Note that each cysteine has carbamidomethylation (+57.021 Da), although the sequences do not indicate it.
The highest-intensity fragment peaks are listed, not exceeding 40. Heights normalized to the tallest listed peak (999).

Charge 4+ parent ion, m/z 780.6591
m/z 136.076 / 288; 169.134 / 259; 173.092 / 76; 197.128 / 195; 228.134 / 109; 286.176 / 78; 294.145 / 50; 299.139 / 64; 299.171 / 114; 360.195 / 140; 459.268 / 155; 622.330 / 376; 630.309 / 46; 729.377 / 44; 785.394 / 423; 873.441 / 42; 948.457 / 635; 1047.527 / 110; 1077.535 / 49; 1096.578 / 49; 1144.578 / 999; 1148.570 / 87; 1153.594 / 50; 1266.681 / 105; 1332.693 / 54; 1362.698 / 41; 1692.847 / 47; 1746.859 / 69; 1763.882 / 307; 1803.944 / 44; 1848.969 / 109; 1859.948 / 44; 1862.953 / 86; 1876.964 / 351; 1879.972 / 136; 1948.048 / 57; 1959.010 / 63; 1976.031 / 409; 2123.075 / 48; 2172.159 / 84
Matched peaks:
360.195 y3
459.268 y4
622.330 y5
785.394 y6
948.457 y7
1047.527 y8
1144.578 y9
173.092 b2
286.176 b3
1362.698 b12
1692.847 b15
1763.882 b16
1876.964 b17
1976.031 b18
2172.159 b20
1746.859 b16-NH3
873.441 b16-H2O++
1859.948 b17-NH3
1959.010 b18-NH3
1848.969 a17
1948.048 a18
169.134 internal-VP-CO
197.128 internal-VP
136.076 immonium Y
Interpretation: TALYTKAEQQLDKDSAIVPVYYYVNAR 99%
Modified residues: none | Chemical formula: C142H219N35O44 | Monoisotopic mass: 3118.5975 Da | Precursor mass error: +3.1 ppm | Cleavages seen: 13 of 26 | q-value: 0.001 | Source protein: Periplasmic oligopeptide-binding protein OppA (oppA, P23843) | Residues: 489-515

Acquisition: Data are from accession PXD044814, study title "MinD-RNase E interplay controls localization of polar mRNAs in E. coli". Taxonomy: Escherichia coli. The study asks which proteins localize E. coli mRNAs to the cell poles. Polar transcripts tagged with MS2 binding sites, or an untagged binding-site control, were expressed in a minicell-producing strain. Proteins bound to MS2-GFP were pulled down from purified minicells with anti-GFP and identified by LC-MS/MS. Conditions of this sample: strain: chi1488 (minicell-producing); material: minicells (cell poles); extract: anti-GFP pull-down of MS2-GFP-bound RNA, on-bead tryptic digest. Digestion protease: trypsin. MS used: Q Exactive Plus. Multiply charged fragments may be listed at their singly charged m/z, since the data were charge-deconvoluted.